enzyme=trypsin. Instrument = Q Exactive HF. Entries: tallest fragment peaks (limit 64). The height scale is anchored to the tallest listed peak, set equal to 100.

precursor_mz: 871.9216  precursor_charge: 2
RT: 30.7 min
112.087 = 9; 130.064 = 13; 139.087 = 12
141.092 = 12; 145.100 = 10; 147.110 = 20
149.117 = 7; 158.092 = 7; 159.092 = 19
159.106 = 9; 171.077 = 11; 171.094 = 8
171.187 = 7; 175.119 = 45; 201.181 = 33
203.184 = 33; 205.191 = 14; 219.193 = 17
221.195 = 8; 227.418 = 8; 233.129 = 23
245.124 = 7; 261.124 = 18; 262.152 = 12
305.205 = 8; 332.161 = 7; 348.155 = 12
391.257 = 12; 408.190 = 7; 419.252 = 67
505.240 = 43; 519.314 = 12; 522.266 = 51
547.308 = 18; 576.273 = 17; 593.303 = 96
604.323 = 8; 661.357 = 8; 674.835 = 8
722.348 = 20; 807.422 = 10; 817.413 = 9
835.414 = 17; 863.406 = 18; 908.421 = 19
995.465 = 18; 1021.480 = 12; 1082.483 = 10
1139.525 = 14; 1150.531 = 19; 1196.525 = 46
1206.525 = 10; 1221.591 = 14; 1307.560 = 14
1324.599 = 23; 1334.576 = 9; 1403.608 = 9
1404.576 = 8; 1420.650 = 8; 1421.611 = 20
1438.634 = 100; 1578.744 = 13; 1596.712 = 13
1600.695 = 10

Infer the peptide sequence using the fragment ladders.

The precursor ion (m/z 871.9216, charge 2+) has a neutral mass of 1741.829 Da.

Reading the y ions from the C-terminus, with water plus a proton (19.018) as the start:
y1 175.119: +156.101 = R
y2 262.152: +87.033 = S
y4 522.266: +260.114 = a mass that would fit L/I + M(+15.99), or P + Y
y5 593.303: +71.037 = A
y6 722.348: +129.045 = E
y7 908.421: +186.073 = W
y8 995.465: +87.044 = S
y9 1082.483: +87.018 = S
y? 1196.525: +114.042 = perhaps N, or G + G
y? 1324.599: +128.074 = Q
Remainder from the last y ion to MH+: 418.24 = N with the terminal +304.21

b series, read from the N-terminus, starting from a proton (1.007):
b1 419.252: +418.245 = N with the terminal +304.21
b2 547.308: +128.056 = Q
b? 661.357: +114.049 = perhaps N, or G + G
b? 835.414: +174.057 = perhaps S + S
b? 1150.531: +315.117 = a mass that would fit E + W

Result: (itraq8)-NQ{114.049}SSWEA{260.114}SR, incomplete where a mass is shown.

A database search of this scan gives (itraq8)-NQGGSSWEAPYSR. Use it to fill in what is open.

GG weighs 114.043, for the gap of 114.049.
PY weighs 260.116, for the gap of 260.114.
Whole peptide: calculated 1741.833 Da, measured 1741.829.

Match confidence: confident, 99%
Ions assigned: y_1 = 175.119, y_2 = 262.152, y_4 = 522.266, y_5 = 593.303, y_6 = 722.348, y_7 = 908.421, y_8 = 995.465, y_9 = 1082.483, y_10 = 1139.525, y_11 = 1196.525, y_12 = 1324.599, b_1 = 419.252, b_2 = 547.308, b_4 = 661.357, b_6 = 835.414, b_8 = 1150.531, b_9 = 1221.591, y_1-NH3 = 158.092, y_2-NH3 = 245.124, y_3-NH3 = 408.190, y_4-NH3 = 505.240, y_5-NH3 = 576.273, y_12-NH3 = 1307.560, b_6-H2O = 817.413, a_1 = 391.257, a_2 = 519.314, a_6 = 807.422, prec-NH3++ = 863.406, int. PY-CO = 233.129, int. PY = 261.124, int. APY = 332.161, int. PYS = 348.155, R-NH3 immonium = 112.087, W immonium = 159.092